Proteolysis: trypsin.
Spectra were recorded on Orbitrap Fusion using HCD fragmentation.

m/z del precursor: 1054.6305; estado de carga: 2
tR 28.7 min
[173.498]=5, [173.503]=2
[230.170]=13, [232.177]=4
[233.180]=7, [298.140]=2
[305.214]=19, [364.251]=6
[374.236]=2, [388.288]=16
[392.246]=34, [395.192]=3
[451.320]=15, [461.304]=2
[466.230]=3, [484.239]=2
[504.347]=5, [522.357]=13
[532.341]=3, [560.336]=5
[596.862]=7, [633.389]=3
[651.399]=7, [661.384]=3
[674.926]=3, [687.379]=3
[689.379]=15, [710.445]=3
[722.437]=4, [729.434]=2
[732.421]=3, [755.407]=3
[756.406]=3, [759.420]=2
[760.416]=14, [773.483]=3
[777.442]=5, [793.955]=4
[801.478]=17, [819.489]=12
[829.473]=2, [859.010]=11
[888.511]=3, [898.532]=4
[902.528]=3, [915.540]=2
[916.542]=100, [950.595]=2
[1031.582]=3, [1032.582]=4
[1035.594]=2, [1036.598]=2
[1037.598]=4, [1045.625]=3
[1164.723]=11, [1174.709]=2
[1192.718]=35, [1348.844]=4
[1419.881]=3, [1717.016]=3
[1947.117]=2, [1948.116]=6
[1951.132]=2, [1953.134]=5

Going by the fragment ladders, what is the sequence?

The precursor at m/z 1054.6305, charge 2+, has a neutral mass of 2107.246 Da.

y ladder, starting at 19.018 for water plus a proton, read from the C-terminus:
y1 451.320: +432.302 = K(+304.21)
y2 522.357: +71.037 = A
y3 651.399: +129.042 = E
y4 722.437: +71.038 = A
y5 819.489: +97.052 = P
y6 916.542: +97.053 = P
y7 1348.844: +432.302 = K(+304.21)
y8 1419.881: +71.037 = A
y(n) 1717.016: +297.135 = residues not identified by this step
Delta mass, final y ion to intact peptide (MH+): 391.24 = S with the terminal +304.21

b series, reading in from the N-terminus, initial value a proton (1.007):
b1 392.246: +391.239 = S with the terminal +304.21
b3 560.336: +168.090 = a gap (could be A + P, in either order)
b4 689.379: +129.043 = E
b5 760.416: +71.037 = A
b6 1192.718: +432.302 = K(+304.21)

So far the sequence reads [TMTpro]-S(168.090 Da)EAK[TMTpro]PPAEAK[TMTpro], with masses in place of the unread parts.

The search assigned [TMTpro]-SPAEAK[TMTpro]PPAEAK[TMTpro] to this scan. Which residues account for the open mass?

168.090: PA, 168.090 by calculation
The whole peptide comes to 2107.246 Da, against 2107.246 measured.

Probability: 99%
Peak annotations: 451.32 = y_1; 522.36 = y_2; 651.40 = y_3; 722.44 = y_4; 819.49 = y_5; 916.54 = y_6; 1348.84 = y_7; 674.93 = y_7²⁺; 1419.88 = y_8; 710.45 = y_8²⁺; 1717.02 = y_11; 859.01 = y_11²⁺; 392.25 = b_1; 560.34 = b_3; 689.38 = b_4; 760.42 = b_5; 1192.72 = b_6; 596.86 = b_6²⁺; 729.43 = b_9²⁺; 793.96 = b_10²⁺; 829.47 = b_11²⁺; 504.35 = y_2-H2O; 633.39 = y_3-H2O; 801.48 = y_5-H2O; 898.53 = y_6-H2O; 1174.71 = b_6-H2O; 364.25 = a_1; 461.30 = a_2; 532.34 = a_3; 661.38 = a_4; 732.42 = a_5; 1164.72 = a_6; 1045.63 = precursor-H2O²⁺; 298.14 = internal-PAE; 395.19 = internal-PPAE; 466.23 = internal-PPAEA; 305.21 = whole tag